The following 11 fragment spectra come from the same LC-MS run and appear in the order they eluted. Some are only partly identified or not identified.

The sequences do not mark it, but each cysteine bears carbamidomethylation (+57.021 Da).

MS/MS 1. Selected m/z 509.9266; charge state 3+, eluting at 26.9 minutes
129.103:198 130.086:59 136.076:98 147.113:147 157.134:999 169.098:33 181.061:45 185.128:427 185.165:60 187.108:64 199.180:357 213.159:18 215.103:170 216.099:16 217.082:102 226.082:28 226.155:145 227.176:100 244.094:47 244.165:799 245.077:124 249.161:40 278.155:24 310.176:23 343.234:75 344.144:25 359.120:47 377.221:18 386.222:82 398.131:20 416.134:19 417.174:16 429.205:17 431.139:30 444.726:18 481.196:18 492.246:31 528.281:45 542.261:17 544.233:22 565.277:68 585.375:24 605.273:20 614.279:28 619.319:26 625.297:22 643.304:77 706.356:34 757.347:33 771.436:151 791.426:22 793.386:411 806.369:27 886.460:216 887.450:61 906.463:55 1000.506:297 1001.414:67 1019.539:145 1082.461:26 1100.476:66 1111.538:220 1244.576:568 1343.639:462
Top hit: ALVDENN[Deamidated]GENKVPK (98%)
Marked peaks: 129.103 [y(1)-H2O], 130.086 [y(1)-NH3], 147.113 [y(1)], 157.134 [a(2)], 185.128 [b(2)], 185.165 [LV-CO internal], 187.108 [VD-CO internal], 213.159 [LV internal], 215.103 [VD internal], 216.099 [EN-CO internal], 217.082 [DE-CO internal], 226.082 [EN-H2O internal], 226.155 [y(2)-H2O], 244.094 [EN internal], 244.165 [y(2)], 245.077 [DE internal], 343.234 [y(3)], 344.144 [VDE internal], 359.120 [DEN internal], 377.221 [y(7)-H2O++], 386.222 [y(7)++], 492.246 [y(9)-NH3++], 565.277 [y(10)++], 585.375 [y(5)], 614.279 [y(11)-NH3++], 771.436 [y(7)], 886.460 [y(8)], 1000.506 [y(9)], 1111.538 [y(10)-H2O], 1244.576 [y(11)], 1343.639 [y(12)]

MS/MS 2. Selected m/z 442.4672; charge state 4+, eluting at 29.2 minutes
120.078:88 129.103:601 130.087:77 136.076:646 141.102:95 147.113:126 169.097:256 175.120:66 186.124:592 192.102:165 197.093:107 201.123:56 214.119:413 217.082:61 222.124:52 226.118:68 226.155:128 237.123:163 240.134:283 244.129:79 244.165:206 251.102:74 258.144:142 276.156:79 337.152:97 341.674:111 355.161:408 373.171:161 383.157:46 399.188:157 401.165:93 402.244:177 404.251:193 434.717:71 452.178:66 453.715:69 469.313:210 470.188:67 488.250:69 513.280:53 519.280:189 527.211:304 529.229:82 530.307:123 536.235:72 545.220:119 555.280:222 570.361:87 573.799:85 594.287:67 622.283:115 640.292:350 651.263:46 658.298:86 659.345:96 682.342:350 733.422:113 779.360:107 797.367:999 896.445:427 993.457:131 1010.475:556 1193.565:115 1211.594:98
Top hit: EKDN[Deamidated]GLVNVDYDKEK (90%)
Marked peaks: 129.103 [y(1)-H2O], 130.087 [y(1)-NH3], 136.076 [Y immonium], 147.113 [y(1)], 186.124 [VN-CO internal], 214.119 [VN internal], 240.134 [b(2)-H2O], 244.129 [KD internal], 258.144 [b(2)], 276.156 [y(2)], 341.674 [y(5)++], 355.161 [b(3)-H2O], 373.171 [b(3)], 399.188 [y(6)++], 401.165 [DN[Deamidated]GL internal], 404.251 [y(3)], 470.188 [b(4)-H2O], 519.280 [y(4)], 527.211 [b(5)-H2O], 536.235 [YDKE internal], 545.220 [b(5)], 555.280 [y(9)++], 640.292 [b(6)-H2O], 658.298 [b(6)], 682.342 [y(5)], 779.360 [y(6)-H2O], 797.367 [y(6)], 896.445 [y(7)], 993.457 [y(8)-NH3], 1010.475 [y(8)]

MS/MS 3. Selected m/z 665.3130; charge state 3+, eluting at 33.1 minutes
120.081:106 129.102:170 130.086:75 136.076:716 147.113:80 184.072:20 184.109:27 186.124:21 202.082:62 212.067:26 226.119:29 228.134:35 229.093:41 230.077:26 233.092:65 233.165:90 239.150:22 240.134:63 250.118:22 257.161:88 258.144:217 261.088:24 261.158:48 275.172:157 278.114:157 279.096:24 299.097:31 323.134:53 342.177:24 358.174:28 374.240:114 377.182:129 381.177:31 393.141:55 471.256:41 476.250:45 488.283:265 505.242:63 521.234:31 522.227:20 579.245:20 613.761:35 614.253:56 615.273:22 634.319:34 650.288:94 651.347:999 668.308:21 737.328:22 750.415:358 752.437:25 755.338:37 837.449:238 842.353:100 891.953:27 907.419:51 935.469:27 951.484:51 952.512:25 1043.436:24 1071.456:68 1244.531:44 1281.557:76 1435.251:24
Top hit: YNN[Deamidated]KFSSSNNSVYNVQK (90%) / YN[Deamidated]NKFSSSNNSVYNVQK (5%)
Localization is not certain.
Marked peaks, taking the likeliest candidate: 120.081 [F immonium], 129.102 [y(1)-H2O], 130.086 [y(1)-NH3], 136.076 [Y immonium], 147.113 [y(1)], 184.072 [SN-H2O internal], 202.082 [SN internal], 228.134 [VQ internal], 229.093 [NN internal], 230.077 [NN[Deamidated] internal], 250.118 [a(2)], 257.161 [y(2)-H2O], 258.144 [y(2)-NH3], 261.088 [b(2)-NH3], 275.172 [y(2)], 278.114 [b(2)], 342.177 [NVQ internal], 358.174 [NN[Deamidated]K internal], 374.240 [y(3)], 377.182 [VYN internal], 393.141 [b(3)], 471.256 [y(4)-NH3], 476.250 [y(8)++], 488.283 [y(4)], 505.242 [NN[Deamidated]KF internal], 521.234 [b(4)], 522.227 [b(9)++], 579.245 [b(10)++], 613.761 [b(11)-H2O++], 614.253 [b(11)-NH3++], 634.319 [y(5)-NH3], 650.288 [b(5)-H2O], 651.347 [y(5)], 668.308 [b(5)], 737.328 [b(6)-H2O], 750.415 [y(6)], 755.338 [b(6)], 837.449 [y(7)], 907.419 [y(16)-NH3++], 951.484 [y(8)], 1043.436 [b(9)], 1244.531 [b(11)]

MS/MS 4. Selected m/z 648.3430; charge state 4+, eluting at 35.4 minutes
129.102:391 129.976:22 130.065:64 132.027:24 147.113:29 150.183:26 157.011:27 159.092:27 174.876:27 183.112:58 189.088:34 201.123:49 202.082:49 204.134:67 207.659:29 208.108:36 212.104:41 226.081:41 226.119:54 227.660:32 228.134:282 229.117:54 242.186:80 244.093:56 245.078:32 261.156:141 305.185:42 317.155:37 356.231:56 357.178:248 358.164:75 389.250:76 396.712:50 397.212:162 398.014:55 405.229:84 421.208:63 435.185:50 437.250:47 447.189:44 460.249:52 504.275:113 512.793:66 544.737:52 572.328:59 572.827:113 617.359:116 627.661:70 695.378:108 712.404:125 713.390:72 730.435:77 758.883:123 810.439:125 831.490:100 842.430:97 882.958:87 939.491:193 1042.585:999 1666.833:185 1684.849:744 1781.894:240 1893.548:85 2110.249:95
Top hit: INEIKN[Deamidated]PPPANSGNTPNTLLDKNK (45%) / INEIKNPPPAN[Deamidated]SGNTPNTLLDKNK (20%) / INEIKNPPPANSGN[Deamidated]TPNTLLDKNK (20%)
Localization is not certain.
Marked peaks, taking the likeliest candidate: 129.102 [y(1)-H2O], 147.113 [y(1)], 201.123 [LD-CO internal], 202.082 [NS internal], 212.104 [PN internal], 226.081 [NE-H2O internal], 228.134 [b(2)], 229.117 [LD internal], 242.186 [IK internal], 244.093 [NE internal], 261.156 [y(2)], 357.178 [b(3)], 389.250 [y(3)], 396.712 [b(7)-H2O++], 397.212 [b(7)-NH3++], 504.275 [y(4)], 512.793 [y(9)-H2O++], 572.328 [y(10)++], 617.359 [y(5)], 695.378 [b(6)-H2O], 713.390 [b(6)], 730.435 [y(6)], 810.439 [b(7)], 831.490 [y(7)], 842.430 [y(16)++], 939.491 [y(18)++], 1042.585 [y(9)], 1666.833 [y(16)-NH3]

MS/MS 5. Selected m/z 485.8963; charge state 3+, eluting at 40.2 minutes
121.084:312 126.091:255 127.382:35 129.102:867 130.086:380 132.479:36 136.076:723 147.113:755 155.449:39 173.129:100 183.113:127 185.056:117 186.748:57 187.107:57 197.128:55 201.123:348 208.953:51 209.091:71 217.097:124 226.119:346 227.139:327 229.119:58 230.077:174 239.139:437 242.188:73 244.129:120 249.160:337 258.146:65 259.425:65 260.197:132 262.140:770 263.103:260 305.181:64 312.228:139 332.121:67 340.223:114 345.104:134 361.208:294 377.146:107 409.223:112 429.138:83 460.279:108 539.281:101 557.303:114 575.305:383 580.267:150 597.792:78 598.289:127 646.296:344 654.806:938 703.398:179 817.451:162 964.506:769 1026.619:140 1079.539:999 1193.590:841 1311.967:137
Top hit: FN[Deamidated]NNFDKDVVDK (85%) / FNN[Deamidated]NFDKDVVDK (10%)
Localization is not certain.
Marked peaks, taking the likeliest candidate: 129.102 [y(1)-H2O], 130.086 [y(1)-NH3], 147.113 [y(1)], 230.077 [N[Deamidated]N internal], 244.129 [y(2)-H2O], 262.140 [y(2)], 263.103 [b(2)], 361.208 [y(3)], 377.146 [b(3)], 460.279 [y(4)], 575.305 [y(5)], 646.296 [y(11)-NH3++], 654.806 [y(11)++], 703.398 [y(6)], 1079.539 [y(9)], 1193.590 [y(10)]

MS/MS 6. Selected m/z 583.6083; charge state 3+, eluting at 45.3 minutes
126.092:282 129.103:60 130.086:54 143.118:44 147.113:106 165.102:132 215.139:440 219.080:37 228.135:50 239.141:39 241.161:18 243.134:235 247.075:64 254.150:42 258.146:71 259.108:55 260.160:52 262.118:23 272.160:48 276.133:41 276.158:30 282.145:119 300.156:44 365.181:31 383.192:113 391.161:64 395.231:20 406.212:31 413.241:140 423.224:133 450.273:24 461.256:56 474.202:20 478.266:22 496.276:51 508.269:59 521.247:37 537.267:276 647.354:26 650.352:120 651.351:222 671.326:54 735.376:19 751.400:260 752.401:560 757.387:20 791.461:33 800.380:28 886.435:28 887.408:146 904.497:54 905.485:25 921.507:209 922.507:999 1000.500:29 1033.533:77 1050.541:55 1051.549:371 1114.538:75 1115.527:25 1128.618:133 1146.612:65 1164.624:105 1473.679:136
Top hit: FQDMLNISQ[Deamidated]HQCVK (85%) / other (15%)
Marked peaks: 129.103 [y(1)-H2O], 130.086 [y(1)-NH3], 147.113 [y(1)], 259.108 [b(2)-NH3], 276.133 [b(2)], 391.161 [b(3)], 406.212 [y(3)], 671.326 [y(5)], 800.380 [y(6)], 887.408 [y(7)], 1000.500 [y(8)], 1114.538 [y(9)], 1473.679 [y(12)]

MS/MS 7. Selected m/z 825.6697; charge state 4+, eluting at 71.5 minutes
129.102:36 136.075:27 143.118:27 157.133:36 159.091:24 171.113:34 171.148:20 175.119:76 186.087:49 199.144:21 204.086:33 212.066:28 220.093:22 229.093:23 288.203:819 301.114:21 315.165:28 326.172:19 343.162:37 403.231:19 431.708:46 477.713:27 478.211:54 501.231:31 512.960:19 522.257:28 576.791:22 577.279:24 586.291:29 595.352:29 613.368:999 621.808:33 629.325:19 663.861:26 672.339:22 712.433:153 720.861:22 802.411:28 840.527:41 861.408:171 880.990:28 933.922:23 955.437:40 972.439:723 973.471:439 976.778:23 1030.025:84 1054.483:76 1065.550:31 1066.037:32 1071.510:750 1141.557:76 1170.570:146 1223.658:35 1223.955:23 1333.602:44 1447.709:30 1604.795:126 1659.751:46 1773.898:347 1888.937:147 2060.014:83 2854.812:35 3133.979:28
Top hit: NNDKVTDGQVVAIGN[Deamidated]GIYDENNQKVPIDLR (30%) / NNDKVTDGQVVAIGNGIYDEN[Deamidated]NQKVPIDLR (25%) / NNDKVTDGQVVAIGNGIYDENN[Deamidated]QKVPIDLR (25%) / NNDKVTDGQVVAIGNGIYDENNQ[Deamidated]KVPIDLR (10%)
Localization is not certain.
Marked peaks, taking the likeliest candidate: 136.075 [Y immonium], 143.118 [VA-CO internal], 171.113 [VA internal], 171.148 [VV-CO internal], 175.119 [y(1)], 186.087 [GQ internal], 199.144 [VV internal], 212.066 [b(2)-NH3], 229.093 [b(2)], 288.203 [y(2)], 301.114 [DGQ internal], 326.172 [PID internal], 343.162 [IGN[Deamidated]G internal], 403.231 [y(3)], 477.713 [b(9)-H2O++], 478.211 [b(9)-NH3++], 576.791 [b(11)-H2O++], 577.279 [b(11)-NH3++], 595.352 [y(5)-H2O], 613.368 [y(5)], 672.339 [b(6)], 712.433 [y(6)], 802.411 [y(13)++], 840.527 [y(7)], 972.439 [b(9)], 973.471 [y(17)++], 1030.025 [y(18)++], 1054.483 [b(10)-NH3], 1065.550 [y(19)++], 1071.510 [b(10)], 1170.570 [b(11)], 1773.898 [y(15)], 1888.937 [y(16)]

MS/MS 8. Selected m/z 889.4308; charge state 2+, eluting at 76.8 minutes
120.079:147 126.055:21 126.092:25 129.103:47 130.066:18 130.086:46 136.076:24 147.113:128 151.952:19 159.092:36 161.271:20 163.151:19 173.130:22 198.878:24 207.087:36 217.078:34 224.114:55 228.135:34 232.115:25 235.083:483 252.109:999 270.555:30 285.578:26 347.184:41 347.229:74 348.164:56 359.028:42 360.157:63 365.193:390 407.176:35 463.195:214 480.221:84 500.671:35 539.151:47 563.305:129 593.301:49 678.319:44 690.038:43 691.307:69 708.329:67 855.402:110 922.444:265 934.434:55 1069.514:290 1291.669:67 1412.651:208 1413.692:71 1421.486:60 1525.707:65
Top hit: NHIDLDFPFDTDTVK as its M+1 isotope (99%)
Marked peaks: 120.079 [F immonium], 129.103 [y(1)-H2O], 130.086 [y(1)-NH3], 147.113 [y(1)], 224.114 [a(2)], 235.083 [b(2)-NH3], 252.109 [b(2)], 347.184 [b(3)-H2O], 347.229 [y(3)], 348.164 [b(3)-NH3], 360.157 [DFP internal], 365.193 [b(3)], 463.195 [b(4)-NH3], 480.221 [b(4)], 563.305 [y(5)], 593.301 [b(5)], 678.319 [y(6)], 691.307 [b(6)-NH3], 708.329 [b(6)], 855.402 [b(7)], 922.444 [y(8)], 934.434 [b(8)-H2O], 1069.514 [y(9)], 1412.651 [y(12)]

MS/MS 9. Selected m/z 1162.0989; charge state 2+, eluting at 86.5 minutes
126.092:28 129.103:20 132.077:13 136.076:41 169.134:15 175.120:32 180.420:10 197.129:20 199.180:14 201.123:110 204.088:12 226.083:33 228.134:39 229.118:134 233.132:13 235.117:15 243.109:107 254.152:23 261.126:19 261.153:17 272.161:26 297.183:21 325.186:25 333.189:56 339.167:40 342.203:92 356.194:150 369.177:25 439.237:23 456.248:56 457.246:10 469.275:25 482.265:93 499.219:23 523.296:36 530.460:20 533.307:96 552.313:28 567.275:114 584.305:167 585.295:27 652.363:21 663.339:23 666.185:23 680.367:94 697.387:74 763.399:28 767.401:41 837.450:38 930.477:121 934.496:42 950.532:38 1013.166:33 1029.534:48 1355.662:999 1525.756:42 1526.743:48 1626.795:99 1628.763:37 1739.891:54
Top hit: DILNQITK[Acetyl]PNDVYSFSLASR (90%)
Marked peaks: 126.092 [K(ac)-NH3 immonium], 136.076 [Y immonium], 175.120 [y(1)], 201.123 [a(2)], 228.134 [LN internal], 229.118 [b(2)], 243.109 [NQ internal], 254.152 [TK[Acetyl]-H2O internal], 272.161 [TK[Acetyl] internal], 333.189 [y(3)], 342.203 [b(3)], 356.194 [LNQ internal], 456.248 [b(4)], 469.275 [ILNQ internal], 533.307 [y(5)], 567.275 [b(5)-NH3], 584.305 [b(5)], 663.339 [y(6)-NH3], 680.367 [y(6)], 697.387 [b(6)], 763.399 [y(13)++], 767.401 [y(7)], 930.477 [y(8)], 934.496 [y(16)++], 950.532 [b(8)-H2O], 1029.534 [y(9)], 1355.662 [y(12)], 1525.756 [y(13)], 1626.795 [y(14)], 1739.891 [y(15)]

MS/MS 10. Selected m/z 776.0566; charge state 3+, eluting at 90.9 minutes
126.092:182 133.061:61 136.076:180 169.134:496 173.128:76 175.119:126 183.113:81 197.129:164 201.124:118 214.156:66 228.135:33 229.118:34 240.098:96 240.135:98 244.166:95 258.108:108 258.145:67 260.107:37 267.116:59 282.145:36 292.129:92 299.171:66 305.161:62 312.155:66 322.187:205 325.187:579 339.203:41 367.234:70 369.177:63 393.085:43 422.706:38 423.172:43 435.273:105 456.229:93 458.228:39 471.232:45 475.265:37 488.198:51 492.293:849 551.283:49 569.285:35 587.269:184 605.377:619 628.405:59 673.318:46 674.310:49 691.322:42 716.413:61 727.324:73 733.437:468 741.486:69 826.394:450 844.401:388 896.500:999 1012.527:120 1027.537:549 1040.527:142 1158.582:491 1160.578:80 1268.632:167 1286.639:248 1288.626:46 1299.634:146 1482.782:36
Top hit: VTEQESK[Acetyl]PVQMMYQIGLFR (90%)
Marked peaks: 126.092 [K(ac)-NH3 immonium], 136.076 [Y immonium], 169.134 [PV-CO internal], 173.128 [a(2)], 175.119 [y(1)], 183.113 [b(2)-H2O], 197.129 [PV internal], 201.124 [b(2)], 228.135 [VQ internal], 240.098 [EQ-H2O internal], 240.135 [SK[Acetyl]-H2O internal], 258.108 [EQ internal], 258.145 [SK[Acetyl] internal], 260.107 [QM internal], 292.129 [YQ internal], 299.171 [QIG internal], 305.161 [y(2)-NH3], 312.155 [b(3)-H2O], 322.187 [y(2)], 325.187 [PVQ internal], 367.234 [K[Acetyl]PV internal], 422.706 [b(7)++], 423.172 [MYQ internal], 435.273 [y(3)], 456.229 [PVQM internal], 458.228 [b(4)], 471.232 [b(8)++], 475.265 [y(4)-NH3], 488.198 [TEQE internal], 492.293 [y(4)], 587.269 [b(5)], 605.377 [y(5)], 716.413 [y(6)-NH3], 733.437 [y(6)], 826.394 [b(7)-H2O], 844.401 [b(7)], 896.500 [y(7)], 1012.527 [a(9)], 1027.537 [y(8)], 1040.527 [b(9)], 1158.582 [y(9)], 1286.639 [y(10)], 1299.634 [b(11)]

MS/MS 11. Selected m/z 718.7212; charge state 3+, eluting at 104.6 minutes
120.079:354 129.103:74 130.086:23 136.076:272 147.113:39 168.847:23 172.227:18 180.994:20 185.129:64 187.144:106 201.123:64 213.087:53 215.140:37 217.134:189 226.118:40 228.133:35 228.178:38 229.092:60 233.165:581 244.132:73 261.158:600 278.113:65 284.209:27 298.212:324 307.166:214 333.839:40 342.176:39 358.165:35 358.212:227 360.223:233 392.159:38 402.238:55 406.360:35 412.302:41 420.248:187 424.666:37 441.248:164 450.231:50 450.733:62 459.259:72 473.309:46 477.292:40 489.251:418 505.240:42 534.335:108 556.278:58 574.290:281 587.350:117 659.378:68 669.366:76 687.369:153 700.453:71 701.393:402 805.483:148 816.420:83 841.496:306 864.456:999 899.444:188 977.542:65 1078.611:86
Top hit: FLPFLTN[Deamidated]IETLYNNLVNK (90%)
Marked peaks: 120.079 [F immonium], 129.103 [y(1)-H2O], 130.086 [y(1)-NH3], 136.076 [Y immonium], 147.113 [y(1)], 187.144 [LT-CO internal], 215.140 [LT internal], 228.133 [NL internal], 229.092 [NN internal], 233.165 [a(2)], 244.132 [y(2)-NH3], 261.158 [b(2)], 278.113 [YN internal], 342.176 [NNL internal], 358.212 [b(3)], 360.223 [y(3)], 392.159 [YNN internal], 441.248 [NNLV internal], 459.259 [PFLT internal], 473.309 [y(4)], 505.240 [LYNN internal], 574.290 [PFLTN[Deamidated] internal], 587.350 [y(5)], 687.369 [PFLTN[Deamidated]I internal], 701.393 [y(6)], 816.420 [b(7)-H2O], 864.456 [y(7)], 977.542 [y(8)]

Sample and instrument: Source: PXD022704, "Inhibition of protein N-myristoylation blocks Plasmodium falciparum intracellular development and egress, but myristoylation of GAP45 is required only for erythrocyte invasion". The biological source of the sample is Plasmodium falciparum 3D7. The study tests how inhibiting N-myristoyltransferase with IMP-1002 during schizogony affects protein myristoylation in synchronized blood-stage Plasmodium falciparum. Parasites were metabolically labelled with the myristic acid analogue YnMyr for 11 hours (34 to 45 hours post-invasion) in the presence of IMP-1002 or DMSO. Labelled proteins were click-tagged, enriched on neutravidin and quantified label-free, with 3 biological replicates each injected 3 times. Saponin-lysed parasites; YnMyr-labelled proteins clicked to AzTB biotin, neutravidin-enriched, reduced, alkylated, on-bead trypsin digested, StageTip desalted; nanoLC C18 50 cm, Q Exactive DDA HCD, label-free quantification. Conditions of this sample: strain: 3D7; material: schizont-stage parasites (saponin-lysed infected erythrocytes); treatment: vehicle (DMSO); time: 11 hours labelling, 34 to 45 hours post-invasion; medium: RPMI 1640 with Albumax II; extract: YnMyr-labelled proteins, neutravidin enriched. The proteins were cleaved with trypsin. Which instrument? Q Exactive.